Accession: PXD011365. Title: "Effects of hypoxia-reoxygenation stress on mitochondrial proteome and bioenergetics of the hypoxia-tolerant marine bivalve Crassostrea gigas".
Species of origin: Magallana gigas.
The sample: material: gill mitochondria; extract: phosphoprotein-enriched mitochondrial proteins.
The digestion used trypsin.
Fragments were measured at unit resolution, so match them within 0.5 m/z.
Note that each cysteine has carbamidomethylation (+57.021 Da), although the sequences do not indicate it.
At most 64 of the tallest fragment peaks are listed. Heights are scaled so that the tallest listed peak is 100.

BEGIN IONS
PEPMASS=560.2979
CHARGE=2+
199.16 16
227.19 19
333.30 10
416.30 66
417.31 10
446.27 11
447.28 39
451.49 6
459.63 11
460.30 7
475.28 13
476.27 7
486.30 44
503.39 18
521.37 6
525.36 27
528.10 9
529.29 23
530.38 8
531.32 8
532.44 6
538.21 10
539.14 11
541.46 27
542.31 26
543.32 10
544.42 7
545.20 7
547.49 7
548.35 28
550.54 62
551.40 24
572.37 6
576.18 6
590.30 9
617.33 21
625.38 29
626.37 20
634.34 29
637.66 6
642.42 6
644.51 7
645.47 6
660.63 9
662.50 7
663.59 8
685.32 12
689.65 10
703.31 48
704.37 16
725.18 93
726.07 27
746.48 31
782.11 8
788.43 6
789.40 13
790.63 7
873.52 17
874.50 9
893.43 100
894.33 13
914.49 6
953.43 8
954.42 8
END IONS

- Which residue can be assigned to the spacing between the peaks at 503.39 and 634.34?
  Between the peaks lies a gap of 130.95, matching methionine (M), for which the residue mass is 131.04.

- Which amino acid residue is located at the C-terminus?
  K = lysine.

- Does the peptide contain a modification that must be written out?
  No, none.

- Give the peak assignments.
  199.16 (a2) | 227.19 (b2) | 447.28 (y7^2) | 475.28 (a4) | 486.30 (y4) | 503.39 (b4) | 617.33 (y5) | 634.34 (b5) | 746.48 (y6) | 893.43 (y7) | 894.33 (y7 M+1)

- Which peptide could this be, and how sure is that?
  LIFEMPQNK (99%)

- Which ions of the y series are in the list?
  y4, y5, y6 and y7.

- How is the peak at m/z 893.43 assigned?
  For m/z 893.43, the assignment is y7: the last 7 residues (FEMPQNK), charge 1+.

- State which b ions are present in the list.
  b2, b4 and b5.